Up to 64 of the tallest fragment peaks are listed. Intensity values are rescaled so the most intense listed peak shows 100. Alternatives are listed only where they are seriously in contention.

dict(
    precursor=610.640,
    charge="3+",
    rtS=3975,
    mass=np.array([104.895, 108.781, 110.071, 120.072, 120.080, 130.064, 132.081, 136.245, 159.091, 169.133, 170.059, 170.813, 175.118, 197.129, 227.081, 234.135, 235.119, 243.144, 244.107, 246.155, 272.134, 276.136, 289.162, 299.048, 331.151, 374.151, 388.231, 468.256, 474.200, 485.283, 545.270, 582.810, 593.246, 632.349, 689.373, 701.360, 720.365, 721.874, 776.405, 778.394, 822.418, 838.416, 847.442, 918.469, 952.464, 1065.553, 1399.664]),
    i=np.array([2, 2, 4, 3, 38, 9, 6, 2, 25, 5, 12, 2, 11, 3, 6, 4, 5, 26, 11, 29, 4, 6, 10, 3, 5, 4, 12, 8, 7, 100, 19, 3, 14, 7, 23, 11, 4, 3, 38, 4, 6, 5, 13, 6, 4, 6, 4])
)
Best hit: WGFFQVLNHGVPSDAR (confident)
Mods: none | Chemical formula: C85H120N24O22 | Monoisotopic mass: 1828.9009 Da | Share of listed intensity explained: 33% | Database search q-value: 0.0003 | Observed mass: 1828.898 Da
Interpreted peaks:
- Imm-H, 110.07
- Imm-F, 120.08
- Imm-W, 159.09
- y1, 175.12
- b2, 244.11
- y2, 246.16
- y5, 545.27
- y11^2+, 582.81
- y7, 701.36
- y13^2+, 720.37
- y15^2+, 822.42
- y8, 838.42
- y9, 952.46
- y10, 1065.55

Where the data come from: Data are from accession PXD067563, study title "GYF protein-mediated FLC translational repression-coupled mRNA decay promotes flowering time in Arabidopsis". Origin (species): Arabidopsis thaliana. Sample details: material: seedlings; time: 1 week old; genotype: wild type; treatment: GFP-Trap pull-down; extract: GFP-Trap immunoprecipitate, on-bead digest. Proteins were subjected to digestion with trypsin. Peptides were fragmented with HCD and the spectra were recorded on Orbitrap Eclipse.